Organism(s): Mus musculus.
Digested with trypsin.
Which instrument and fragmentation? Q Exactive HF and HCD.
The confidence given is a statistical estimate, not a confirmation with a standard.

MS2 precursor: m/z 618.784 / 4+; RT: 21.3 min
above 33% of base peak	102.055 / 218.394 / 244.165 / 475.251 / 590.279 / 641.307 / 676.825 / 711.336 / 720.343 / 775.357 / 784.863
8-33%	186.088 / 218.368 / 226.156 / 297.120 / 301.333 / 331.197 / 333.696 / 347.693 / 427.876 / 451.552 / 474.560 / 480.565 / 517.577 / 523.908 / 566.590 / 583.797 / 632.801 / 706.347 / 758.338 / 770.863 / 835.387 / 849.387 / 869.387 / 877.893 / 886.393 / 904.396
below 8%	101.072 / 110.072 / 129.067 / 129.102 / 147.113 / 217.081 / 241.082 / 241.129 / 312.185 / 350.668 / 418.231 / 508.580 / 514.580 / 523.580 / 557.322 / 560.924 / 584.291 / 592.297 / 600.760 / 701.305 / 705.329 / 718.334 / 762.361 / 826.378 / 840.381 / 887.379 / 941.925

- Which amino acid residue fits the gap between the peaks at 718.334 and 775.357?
  The observed gap, 57.023, agrees with the residue mass of glycine (G), 57.021.

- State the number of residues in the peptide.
  Its length is 23 residues.

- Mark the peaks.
  y1+	147.113
y2+	244.165
y3+	331.197
y4+	418.231
y5+	475.251
y6+	590.279
y7+	718.334
y8+	775.357
y9+	904.396
b4+	557.322
b5++	347.693
b10++	583.797
b11++	641.307
b11+++	427.876
b12++	676.825
b12+++	451.552
b13++	720.343
b13+++	480.565
b14++	784.863
b14+++	523.580
b15++	849.387
b15+++	566.590
b16++	877.893
b17++	941.925
y1-H2O+	129.102
y2-H2O+	226.156
y7-NH3+	701.305
y7-H2O++	350.668
y8-NH3+	758.338
y9-H2O+	886.393
y9-NH3+	887.379
b2-NH3+	241.129
b11-NH3++	632.801
b13-H2O++	711.336
b15-H2O++	840.381
b16-NH3++	869.387
internal GQ	186.088
internal SE	217.081
imm. Q	101.072
imm. E	102.055
imm. H	110.072

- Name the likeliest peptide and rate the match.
  TRWLHSGRGDDASEEGQN(deam)GSSPK
Match confidence: 99%

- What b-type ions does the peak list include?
  b4, b5, b10, b11, b12, b13, b14, b15, b16 and b17.

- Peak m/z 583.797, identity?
  The peak at m/z 583.797 belongs to b10++, i.e. the first 10 residues (TRWLHSGRGD), charge 2+.